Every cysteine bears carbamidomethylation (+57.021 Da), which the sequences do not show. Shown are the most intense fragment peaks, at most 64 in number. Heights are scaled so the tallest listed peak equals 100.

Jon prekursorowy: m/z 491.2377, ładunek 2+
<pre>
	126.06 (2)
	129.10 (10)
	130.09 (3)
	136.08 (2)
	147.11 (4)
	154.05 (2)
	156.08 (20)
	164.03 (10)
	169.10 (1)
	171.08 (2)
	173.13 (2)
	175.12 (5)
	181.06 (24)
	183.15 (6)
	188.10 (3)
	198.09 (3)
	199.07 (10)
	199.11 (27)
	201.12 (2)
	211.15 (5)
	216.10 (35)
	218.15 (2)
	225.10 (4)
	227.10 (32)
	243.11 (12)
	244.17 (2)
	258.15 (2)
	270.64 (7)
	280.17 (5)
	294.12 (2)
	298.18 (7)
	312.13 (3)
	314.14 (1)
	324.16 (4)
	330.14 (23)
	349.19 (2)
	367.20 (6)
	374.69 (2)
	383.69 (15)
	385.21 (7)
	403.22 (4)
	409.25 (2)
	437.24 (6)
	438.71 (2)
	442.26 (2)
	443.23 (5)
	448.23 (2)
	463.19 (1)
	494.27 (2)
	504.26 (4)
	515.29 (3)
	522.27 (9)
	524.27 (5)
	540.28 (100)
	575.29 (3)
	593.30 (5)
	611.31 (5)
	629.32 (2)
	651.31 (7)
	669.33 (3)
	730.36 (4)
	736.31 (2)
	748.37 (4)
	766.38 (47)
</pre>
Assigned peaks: 156.08 = y1 | 173.13 = internal-LS-CO | 183.15 = internal-PL-CO | 188.10 = a2 | 198.09 = b2-H2O | 199.07 = b2-NH3 | 199.11 = internal-PE-CO | 201.12 = internal-LS | 211.15 = internal-PL | 216.10 = b2 | 225.10 = y2-H2O | 227.10 = internal-PE | 243.11 = y2 | 270.64 = y5++ | 280.17 = internal-PLS-H2O | 298.18 = internal-PLS | 312.13 = y3-H2O | 324.16 = internal-PEP | 330.14 = y3 | 374.69 = y7-H2O++ | 383.69 = y7++ | 385.21 = internal-PLSS | 437.24 = internal-PEPL | 438.71 = y8-H2O++ | 443.23 = y4 | 522.27 = y5-H2O | 524.27 = internal-PEPLS | 540.28 = y5 | 611.31 = internal-PEPLSS | 651.31 = y6-H2O | 669.33 = y6 | 748.37 = y7-H2O | 766.38 = y7
Proposed peptides:
1) SQPEPLSSH (confidence 0.99)
Modified residues: none
Chemical formula: C41H64N12O16
Precursor mass error: +4.6 ppm
Explained intensity: 79%
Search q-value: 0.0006
Protein's organism: Homo sapiens
Observed mass: 980.461 Da
Termini: one end was not made by the enzyme
Stretches of unproven order: S1-Q2

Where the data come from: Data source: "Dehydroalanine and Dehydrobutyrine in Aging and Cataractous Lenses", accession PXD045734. Sample from Homo sapiens. The peptides come from proteins digested with trypsin. Mass spectrometer Q Exactive, fragmentation HCD.